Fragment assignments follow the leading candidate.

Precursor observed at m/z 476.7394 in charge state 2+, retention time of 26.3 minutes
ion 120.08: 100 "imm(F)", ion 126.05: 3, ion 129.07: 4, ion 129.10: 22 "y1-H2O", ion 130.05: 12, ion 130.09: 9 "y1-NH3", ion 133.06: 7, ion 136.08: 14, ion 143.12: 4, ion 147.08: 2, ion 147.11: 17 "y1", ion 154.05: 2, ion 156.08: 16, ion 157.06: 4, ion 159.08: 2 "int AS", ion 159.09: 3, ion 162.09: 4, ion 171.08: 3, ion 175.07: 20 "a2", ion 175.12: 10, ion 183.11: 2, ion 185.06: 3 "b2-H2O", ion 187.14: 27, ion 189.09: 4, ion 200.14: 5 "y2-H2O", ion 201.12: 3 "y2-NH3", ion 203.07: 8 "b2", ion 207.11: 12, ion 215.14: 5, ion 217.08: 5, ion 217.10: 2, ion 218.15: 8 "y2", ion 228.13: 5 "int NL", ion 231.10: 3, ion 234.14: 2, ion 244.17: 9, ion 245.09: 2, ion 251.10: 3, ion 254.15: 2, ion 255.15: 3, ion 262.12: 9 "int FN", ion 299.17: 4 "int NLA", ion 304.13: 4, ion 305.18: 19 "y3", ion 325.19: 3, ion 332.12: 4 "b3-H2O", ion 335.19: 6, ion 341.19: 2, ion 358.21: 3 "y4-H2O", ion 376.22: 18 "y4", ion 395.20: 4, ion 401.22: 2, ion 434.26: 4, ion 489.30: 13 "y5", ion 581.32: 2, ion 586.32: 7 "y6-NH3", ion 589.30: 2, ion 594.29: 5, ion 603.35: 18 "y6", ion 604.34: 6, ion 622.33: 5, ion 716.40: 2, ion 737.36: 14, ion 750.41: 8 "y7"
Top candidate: DSFNLASAK
Est. probability: 0.99
Other contenders: nothing close
Mods: none; Elemental formula: C41H65N11O15; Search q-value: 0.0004; Protein match: Aminopeptidase N (Anpep, P97449); Protein positions: 663-671; Observed mass: 951.464 Da; Order not fixed by the main ion series: D1-S2

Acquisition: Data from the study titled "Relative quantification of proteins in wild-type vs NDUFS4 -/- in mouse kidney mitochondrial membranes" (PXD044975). organism=Mus musculus. Sample conditions: material: kidney mitochondrial membranes; genotype: wild type; health: healthy; time: age 4-5 weeks. The protease here was trypsin. The mass spectrometer used was Q Exactive HF, with HCD as the fragmentation method.